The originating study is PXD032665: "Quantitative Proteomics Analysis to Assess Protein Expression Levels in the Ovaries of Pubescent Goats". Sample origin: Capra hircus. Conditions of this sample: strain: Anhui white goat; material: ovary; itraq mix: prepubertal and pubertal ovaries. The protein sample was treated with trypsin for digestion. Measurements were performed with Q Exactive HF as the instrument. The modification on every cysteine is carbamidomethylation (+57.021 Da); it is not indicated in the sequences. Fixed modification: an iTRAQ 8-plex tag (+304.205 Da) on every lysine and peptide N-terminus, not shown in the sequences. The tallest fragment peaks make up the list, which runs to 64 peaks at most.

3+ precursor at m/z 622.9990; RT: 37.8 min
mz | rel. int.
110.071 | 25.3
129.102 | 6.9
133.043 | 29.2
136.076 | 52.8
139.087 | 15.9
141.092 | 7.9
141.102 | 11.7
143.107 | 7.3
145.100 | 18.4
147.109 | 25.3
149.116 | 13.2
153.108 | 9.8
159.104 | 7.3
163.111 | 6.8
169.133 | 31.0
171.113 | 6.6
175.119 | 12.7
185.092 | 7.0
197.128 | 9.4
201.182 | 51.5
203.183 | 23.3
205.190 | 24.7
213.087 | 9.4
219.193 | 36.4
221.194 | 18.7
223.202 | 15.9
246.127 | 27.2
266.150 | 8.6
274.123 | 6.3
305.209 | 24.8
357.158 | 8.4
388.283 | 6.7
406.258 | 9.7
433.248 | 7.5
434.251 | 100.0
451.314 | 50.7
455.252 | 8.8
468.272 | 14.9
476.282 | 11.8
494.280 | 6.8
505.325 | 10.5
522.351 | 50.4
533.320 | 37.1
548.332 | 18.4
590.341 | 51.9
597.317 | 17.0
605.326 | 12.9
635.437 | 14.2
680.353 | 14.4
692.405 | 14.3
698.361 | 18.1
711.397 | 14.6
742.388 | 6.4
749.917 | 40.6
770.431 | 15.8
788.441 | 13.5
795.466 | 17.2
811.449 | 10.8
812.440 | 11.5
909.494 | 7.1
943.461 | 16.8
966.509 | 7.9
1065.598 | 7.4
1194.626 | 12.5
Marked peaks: 175.119 y1 +R, 476.282 y4 +STI, 605.326 y5 +E, 742.388 y6 +H, 943.461 y8 +SN, 468.272 b1 +Y, 597.317 b2 +E, 698.361 b3 +T, 811.449 b4 +L, 680.353 b3-H2O, 110.071 H immonium, 136.076 Y immonium
Interpretation: YETLISNHESTIR
Probability correct: 0.99
Monoisotopic mass: 1865.9790 Da | Share of listed intensity explained: 18% | Backbone bonds with an ion: 9 of 12
Probable co-eluting peptide: EVGPTYKDPVCLAK/4 at m/z 623.11, with 451.314 y1, 522.351 y2, 533.320 b2, 590.341 b3, 635.437 y3, 788.441 b5, 795.466 y4